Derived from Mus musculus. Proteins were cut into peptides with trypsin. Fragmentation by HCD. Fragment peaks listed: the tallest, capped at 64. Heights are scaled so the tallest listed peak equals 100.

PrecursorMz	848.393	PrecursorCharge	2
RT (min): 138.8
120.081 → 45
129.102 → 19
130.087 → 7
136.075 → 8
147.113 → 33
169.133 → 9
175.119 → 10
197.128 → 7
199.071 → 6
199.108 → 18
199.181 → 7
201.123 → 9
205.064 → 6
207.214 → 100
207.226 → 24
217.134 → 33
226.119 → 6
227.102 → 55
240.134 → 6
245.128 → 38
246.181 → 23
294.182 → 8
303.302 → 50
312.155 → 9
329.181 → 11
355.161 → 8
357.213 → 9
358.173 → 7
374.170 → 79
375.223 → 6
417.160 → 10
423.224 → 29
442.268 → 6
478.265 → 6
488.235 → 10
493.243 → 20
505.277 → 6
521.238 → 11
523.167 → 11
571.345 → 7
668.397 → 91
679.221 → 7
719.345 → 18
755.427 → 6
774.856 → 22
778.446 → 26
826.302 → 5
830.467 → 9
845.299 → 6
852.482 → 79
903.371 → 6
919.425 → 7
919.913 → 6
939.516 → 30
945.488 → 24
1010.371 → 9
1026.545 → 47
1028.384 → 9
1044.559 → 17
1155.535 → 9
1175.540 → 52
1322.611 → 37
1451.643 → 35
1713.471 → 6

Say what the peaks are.
120.081 is Imm-F; 129.102 is y(1)-H2O; 130.087 is y(1)-NH3; 147.113 is y(1); 169.133 is internal PV-CO; 197.128 is internal PV; 199.108 is internal PE-CO; 217.134 is a(2); 227.102 is internal PE; 245.128 is b(2); 246.181 is y(2); 294.182 is internal PPV; 357.213 is y(3)-H2O; 374.170 is b(3); 375.223 is y(3); 423.224 is internal PPVE; 478.265 is internal PSPPV; 493.243 is a(4); 521.238 is b(4); 523.167 is internal PEFC(+45.99); 571.345 is y(5); 668.397 is y(6); 755.427 is y(7); 774.856 is y(14)^2+; 852.482 is y(8); 939.516 is y(9); 1010.371 is b(9)-H2O; 1026.545 is y(10); 1028.384 is b(9); 1175.540 is y(11); 1322.611 is y(12); 1451.643 is y(13)

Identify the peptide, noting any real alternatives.
FPEFC(+45.99)SSPSPPVEVK - 0.99

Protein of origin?
Integrator complex subunit 3 (Ints3, Q7TPD0), residues 492 to 506.

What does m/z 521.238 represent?
The ion observed at m/z 521.238 is b(4). It represents the first 4 residues (FPEF), charge 1+.

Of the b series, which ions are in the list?
b2, b3, b4 and b9.

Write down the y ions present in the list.
y1, y2, y3, y5, y6, y7, y8, y9, y10, y11, y12, y13 and y14.